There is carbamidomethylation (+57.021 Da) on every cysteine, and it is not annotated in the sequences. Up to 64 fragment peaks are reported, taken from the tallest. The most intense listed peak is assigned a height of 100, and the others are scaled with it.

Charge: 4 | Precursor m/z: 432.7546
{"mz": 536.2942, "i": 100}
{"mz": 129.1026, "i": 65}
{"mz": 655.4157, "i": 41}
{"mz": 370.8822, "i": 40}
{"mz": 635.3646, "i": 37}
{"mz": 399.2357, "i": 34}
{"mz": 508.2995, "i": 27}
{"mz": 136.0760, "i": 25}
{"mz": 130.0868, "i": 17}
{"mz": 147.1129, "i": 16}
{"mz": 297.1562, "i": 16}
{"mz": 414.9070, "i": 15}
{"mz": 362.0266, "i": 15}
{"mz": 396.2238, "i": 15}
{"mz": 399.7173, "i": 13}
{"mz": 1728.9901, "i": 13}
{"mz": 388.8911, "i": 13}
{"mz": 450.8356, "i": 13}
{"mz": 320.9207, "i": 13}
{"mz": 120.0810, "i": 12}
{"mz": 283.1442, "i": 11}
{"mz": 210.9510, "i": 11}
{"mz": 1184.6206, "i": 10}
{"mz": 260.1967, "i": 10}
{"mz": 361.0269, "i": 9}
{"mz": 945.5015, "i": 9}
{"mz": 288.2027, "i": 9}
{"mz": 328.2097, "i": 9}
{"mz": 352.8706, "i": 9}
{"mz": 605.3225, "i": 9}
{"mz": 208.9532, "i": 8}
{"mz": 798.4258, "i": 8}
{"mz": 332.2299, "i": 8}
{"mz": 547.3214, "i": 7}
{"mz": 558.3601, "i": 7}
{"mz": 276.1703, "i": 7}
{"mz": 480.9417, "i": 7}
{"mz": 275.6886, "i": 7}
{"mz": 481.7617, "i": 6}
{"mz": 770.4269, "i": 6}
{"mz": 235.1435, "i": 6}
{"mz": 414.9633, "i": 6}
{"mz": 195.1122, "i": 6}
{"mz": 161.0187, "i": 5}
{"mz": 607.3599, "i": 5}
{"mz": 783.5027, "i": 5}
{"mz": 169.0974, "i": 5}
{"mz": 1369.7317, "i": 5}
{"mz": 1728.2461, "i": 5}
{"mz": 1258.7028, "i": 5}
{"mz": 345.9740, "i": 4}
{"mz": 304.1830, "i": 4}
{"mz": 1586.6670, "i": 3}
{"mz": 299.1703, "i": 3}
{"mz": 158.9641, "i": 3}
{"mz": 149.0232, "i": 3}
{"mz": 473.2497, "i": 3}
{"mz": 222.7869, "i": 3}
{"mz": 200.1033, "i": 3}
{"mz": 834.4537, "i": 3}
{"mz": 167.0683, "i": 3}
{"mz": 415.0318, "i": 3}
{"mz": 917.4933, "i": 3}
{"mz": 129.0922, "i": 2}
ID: RLEHVYFKPAQVIK
Conf.: 99%
Elemental formula: C82H130N22O19
Share of listed intensity explained: 63%
Bonds covered: 10 of 13
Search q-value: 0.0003
From protein: Eukaryotic translation initiation factor 3 subunit C (NIP1, A0A366PA69)
Protein positions: 443-456
Stretches of unproven order: R1-E3, A10-Q11
Annotation:
147.11  y1
260.20  y2
558.36  y5
655.42  y6
328.21  y6^2+
783.50  y7
547.32  y9^2+
399.24  b3
536.29  b4
635.36  b5
798.43  b6
399.72  b6^2+
945.50  b7
473.25  b7^2+
1369.73  b11
129.10  y1-H2O
130.09  y1-NH3
508.30  a4
770.43  a6
917.49  a7
169.10  int. PA
200.10  int. AQ
276.17  int. FK
297.16  int. PAQ
299.17  int. AQV
396.22  int. PAQV
120.08  immonium F
136.08  immonium Y

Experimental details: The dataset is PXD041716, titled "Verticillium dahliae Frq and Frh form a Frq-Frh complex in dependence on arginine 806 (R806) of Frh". Organism of origin: Verticillium dahliae JR2. Experimental condition: strain: JR2; material: mycelium; medium: simulated xylem medium; time: 2 days; extract: GFP pull-down eluate. The protease used was trypsin. Instrument = Q Exactive HF. The software merged each recognised isotope cluster into one peak at charge 1.